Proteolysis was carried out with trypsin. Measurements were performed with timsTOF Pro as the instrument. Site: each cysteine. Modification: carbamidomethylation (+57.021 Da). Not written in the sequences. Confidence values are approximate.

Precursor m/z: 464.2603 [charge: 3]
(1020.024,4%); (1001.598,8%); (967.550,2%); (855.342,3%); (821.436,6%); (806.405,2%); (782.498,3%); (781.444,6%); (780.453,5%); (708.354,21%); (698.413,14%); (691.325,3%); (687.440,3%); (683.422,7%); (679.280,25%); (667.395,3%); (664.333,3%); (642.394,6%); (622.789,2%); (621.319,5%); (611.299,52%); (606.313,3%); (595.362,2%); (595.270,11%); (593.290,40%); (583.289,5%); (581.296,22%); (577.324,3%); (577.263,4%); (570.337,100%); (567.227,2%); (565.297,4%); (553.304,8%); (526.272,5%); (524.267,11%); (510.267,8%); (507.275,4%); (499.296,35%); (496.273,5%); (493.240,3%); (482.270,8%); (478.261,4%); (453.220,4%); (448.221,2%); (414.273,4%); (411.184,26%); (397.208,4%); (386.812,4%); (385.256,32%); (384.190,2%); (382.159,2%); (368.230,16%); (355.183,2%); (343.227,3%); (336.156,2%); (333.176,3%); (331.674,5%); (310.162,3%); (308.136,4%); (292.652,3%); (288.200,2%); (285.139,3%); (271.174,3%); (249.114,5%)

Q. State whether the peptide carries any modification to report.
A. No reportable modification.

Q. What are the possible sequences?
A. MAHAISPIANPLR
Est. probability: 99%

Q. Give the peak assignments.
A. y2-NH3 271.174, y2 288.200, y3-NH3 368.230, y3 385.256, b4 411.184, y4-NH3 482.270, a5 496.273, y4 499.296, b5 524.267, y5-NH3 553.304, y5 570.337, b6-H2O 593.290, b6 611.299, y6 683.422, b7 708.354, b8 821.436

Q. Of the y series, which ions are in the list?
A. y2, y3, y4, y5 and y6.

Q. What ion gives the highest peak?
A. m/z 570.337 is assigned as y5, that is, the last 5 residues (ANPLR), charge 1+.

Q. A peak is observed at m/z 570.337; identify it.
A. The m/z 570.337 peak is y5, meaning the last 5 residues (ANPLR), charge 1+.

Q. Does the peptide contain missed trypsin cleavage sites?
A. None.